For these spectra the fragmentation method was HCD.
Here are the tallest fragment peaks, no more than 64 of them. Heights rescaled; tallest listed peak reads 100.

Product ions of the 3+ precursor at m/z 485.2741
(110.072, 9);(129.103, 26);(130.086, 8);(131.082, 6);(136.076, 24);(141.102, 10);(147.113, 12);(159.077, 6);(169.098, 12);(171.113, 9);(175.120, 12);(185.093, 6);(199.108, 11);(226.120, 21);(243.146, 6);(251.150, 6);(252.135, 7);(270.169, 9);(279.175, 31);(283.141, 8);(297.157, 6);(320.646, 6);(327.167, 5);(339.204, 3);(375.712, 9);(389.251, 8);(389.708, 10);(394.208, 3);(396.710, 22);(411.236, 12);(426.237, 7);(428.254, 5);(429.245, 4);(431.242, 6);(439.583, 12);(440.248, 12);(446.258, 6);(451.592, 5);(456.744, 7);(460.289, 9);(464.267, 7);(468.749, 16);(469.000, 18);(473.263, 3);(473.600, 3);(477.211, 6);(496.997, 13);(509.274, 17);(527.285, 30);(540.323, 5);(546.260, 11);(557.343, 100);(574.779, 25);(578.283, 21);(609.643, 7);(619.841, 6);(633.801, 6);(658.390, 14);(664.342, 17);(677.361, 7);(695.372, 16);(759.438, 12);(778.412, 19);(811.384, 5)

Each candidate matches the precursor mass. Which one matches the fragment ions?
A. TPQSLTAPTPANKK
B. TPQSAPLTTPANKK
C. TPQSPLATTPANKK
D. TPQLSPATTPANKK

Answer: D (TPQLSPATTPANKK). Matched ions (b and y): 10 for A, 10 for B, 10 for C and 13 for D.

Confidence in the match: 0.99
Ions assigned: 129.10 is y1-H2O; 130.09 is y1-NH3; 141.10 is int(PA-CO); 147.11 is y1; 169.10 is int(PA); 171.11 is a2; 185.09 is int(SP); 199.11 is b2; 226.12 is int(PQ); 243.15 is int(NK); 279.18 is y5^2; 283.14 is int(PAN); 327.17 is b3; 339.20 is int(PQL); 389.25 is y3; 411.24 is int(PANK); 426.24 is int(PQLS); 440.25 is b4; 451.59 is y13^3; 460.29 is y4; 464.27 is y9^2; 509.27 is b5-H2O; 527.29 is b5; 557.34 is y5; 619.84 is y12-NH3^2; 658.39 is y6; 677.36 is b7-H2O; 695.37 is b7; 759.44 is y7; 778.41 is b8-H2O